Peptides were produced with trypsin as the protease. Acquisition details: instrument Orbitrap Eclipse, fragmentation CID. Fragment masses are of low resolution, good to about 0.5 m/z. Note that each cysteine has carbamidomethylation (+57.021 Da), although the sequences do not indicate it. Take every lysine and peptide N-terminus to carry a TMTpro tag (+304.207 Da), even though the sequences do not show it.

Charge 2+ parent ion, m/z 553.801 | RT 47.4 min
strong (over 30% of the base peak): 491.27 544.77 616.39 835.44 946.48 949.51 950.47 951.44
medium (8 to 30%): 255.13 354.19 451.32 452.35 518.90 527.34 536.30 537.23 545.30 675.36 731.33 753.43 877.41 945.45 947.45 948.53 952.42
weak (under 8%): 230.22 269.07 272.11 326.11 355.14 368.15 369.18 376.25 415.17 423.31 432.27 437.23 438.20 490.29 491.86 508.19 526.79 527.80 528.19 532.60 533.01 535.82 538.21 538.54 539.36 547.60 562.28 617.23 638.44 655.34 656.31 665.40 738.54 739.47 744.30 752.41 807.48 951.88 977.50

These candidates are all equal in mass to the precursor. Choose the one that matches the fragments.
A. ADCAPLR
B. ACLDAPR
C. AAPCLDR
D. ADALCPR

ADALCPR, candidate D. Matches among the b and y ions: 4 for A, 5 for B, 3 for C and 10 for D.

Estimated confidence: 0.99
Assignments: y2-17 (255.13); y2 (272.11); b1 (376.25); y3-17 (415.17); y3 (432.27); b2 (491.27); precursor-18(2+) (544.77); y4 (545.30); b3 (562.28); y5 (616.39); y5 isotope (617.23); b4 (675.36); y6 (731.33); a5 (807.48); b5 (835.44)